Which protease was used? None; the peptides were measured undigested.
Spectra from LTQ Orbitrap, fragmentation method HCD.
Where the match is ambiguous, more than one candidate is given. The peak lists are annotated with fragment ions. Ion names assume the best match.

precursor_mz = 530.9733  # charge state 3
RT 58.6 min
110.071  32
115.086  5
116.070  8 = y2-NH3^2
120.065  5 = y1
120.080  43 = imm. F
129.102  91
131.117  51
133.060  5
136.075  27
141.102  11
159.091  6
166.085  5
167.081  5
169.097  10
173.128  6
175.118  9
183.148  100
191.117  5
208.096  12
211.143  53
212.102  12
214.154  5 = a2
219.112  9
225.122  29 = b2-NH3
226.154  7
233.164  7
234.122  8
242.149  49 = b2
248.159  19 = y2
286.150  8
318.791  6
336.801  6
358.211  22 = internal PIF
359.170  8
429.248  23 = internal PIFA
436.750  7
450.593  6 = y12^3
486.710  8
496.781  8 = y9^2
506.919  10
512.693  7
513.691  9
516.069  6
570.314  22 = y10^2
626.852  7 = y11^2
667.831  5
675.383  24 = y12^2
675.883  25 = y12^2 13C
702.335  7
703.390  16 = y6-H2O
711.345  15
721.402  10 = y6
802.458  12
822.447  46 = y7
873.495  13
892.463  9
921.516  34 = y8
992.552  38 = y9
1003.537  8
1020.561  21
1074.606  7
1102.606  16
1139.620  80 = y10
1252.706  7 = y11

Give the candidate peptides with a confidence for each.
IQPIFAVTSRMVKT
Reliability: firm